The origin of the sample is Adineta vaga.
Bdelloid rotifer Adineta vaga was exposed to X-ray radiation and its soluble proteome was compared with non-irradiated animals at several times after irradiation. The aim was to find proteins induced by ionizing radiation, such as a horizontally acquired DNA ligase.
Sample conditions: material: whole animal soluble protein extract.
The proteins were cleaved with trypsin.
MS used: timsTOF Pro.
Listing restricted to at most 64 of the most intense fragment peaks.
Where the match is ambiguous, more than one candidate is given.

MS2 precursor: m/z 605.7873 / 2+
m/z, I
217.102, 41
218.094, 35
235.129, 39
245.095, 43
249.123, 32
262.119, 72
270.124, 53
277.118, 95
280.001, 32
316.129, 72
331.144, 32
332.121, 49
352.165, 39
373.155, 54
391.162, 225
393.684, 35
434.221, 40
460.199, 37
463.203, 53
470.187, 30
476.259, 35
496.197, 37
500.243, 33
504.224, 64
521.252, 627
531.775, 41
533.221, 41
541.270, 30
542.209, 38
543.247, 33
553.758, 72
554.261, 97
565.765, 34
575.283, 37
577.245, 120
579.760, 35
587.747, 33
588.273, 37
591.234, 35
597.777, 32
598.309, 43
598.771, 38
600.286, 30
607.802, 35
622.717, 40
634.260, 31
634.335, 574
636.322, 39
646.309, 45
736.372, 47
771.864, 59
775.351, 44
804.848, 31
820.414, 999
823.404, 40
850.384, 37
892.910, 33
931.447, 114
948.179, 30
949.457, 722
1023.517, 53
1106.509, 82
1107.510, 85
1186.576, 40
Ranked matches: {"NFEWLSQMR": 0.99}
Modifications: none | Formula: C54H79N15O15S | Calculated mass: 1209.5601 Da | Precursor mass error: -0.0 ppm | Explained intensity: 65% | Bond coverage: 5 of 8 | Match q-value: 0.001
Identified fragments:
b2-NH3 245.095
int. FE-CO 249.123
b2 262.119
int. FE 277.118
int. EW 316.129
b3-H2O 373.155
b3 391.162
y3 434.221
y4-NH3 504.224
y4 521.252
b4 577.245
y5 634.335
y6 820.414
y7-H2O 931.447
y7 949.457